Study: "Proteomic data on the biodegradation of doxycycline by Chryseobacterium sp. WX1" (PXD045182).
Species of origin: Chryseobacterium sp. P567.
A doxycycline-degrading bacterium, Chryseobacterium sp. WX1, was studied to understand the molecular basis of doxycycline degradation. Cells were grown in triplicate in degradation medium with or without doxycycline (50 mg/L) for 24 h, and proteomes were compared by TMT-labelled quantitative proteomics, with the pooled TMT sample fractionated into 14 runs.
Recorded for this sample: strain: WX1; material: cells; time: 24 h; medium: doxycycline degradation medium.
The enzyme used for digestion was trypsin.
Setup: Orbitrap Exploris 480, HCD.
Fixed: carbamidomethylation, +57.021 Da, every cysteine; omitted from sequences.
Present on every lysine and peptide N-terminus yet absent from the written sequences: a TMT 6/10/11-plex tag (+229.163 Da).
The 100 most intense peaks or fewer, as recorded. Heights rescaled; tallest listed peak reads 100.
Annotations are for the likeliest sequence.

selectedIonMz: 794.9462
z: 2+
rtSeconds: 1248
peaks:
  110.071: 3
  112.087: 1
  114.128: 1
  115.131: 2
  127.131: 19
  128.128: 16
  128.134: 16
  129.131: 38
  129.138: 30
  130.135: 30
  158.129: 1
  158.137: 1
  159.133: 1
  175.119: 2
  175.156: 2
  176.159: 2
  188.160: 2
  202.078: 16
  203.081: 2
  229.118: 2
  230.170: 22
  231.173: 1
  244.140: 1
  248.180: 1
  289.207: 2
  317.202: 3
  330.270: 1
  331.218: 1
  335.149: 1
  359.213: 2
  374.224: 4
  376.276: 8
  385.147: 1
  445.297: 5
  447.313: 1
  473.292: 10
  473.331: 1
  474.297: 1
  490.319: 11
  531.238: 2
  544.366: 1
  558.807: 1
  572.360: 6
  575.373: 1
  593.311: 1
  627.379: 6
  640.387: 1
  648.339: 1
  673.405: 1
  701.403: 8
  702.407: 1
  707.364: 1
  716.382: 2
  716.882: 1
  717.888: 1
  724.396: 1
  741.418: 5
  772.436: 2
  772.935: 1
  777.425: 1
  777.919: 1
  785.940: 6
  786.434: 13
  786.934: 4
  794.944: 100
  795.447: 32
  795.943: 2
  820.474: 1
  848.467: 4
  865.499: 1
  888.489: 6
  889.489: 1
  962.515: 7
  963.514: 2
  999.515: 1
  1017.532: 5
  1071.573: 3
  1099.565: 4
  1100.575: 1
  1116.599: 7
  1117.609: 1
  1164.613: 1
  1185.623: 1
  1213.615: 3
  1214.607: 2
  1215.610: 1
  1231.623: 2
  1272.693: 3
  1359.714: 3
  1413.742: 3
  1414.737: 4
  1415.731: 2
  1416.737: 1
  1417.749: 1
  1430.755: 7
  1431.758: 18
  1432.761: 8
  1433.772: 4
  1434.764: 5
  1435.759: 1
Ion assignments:
mz,ion
110.07,immonium H
127.13,tag reporter
128.13,tag reporter
128.13,tag reporter
129.13,tag reporter
129.14,tag reporter
130.14,tag reporter
229.12,int. VE
230.17,cleaved tag
231.17,cleaved tag iso1
289.21,a1
317.20,b1
374.22,b2
376.28,y1
445.30,a3
473.29,b3
474.30,b3 iso1
490.32,y2
544.37,a4
558.81,y7++
572.36,b4
627.38,y3
673.41,a5
701.40,b5
702.41,b5 iso1
724.40,y4-NH3
741.42,y4
785.94,precursor-H2O++
786.43,precursor-NH3++
786.93,precursor-NH3++ iso1
794.94,precursor++
795.45,precursor++ iso1
795.94,precursor++ iso2
820.47,a6
848.47,b6
888.49,y5
889.49,y5 iso1
962.52,b7
963.51,b7 iso1
999.52,y6-H2O
1017.53,y6
1071.57,a8
1099.57,b8
1100.58,b8 iso1
1116.60,y7
1117.61,y7 iso1
1185.62,a9
1213.62,b9
1272.69,y9
Candidate: SGVVEFNHNK (99%)
Modifications: only the fixed ones; Monoisotopic mass: 1587.8775 Da; Intensity explained: 78%; Bond coverage: 9 of 9; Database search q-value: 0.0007; Observed mass: 1587.878 Da; Order taken from the database: none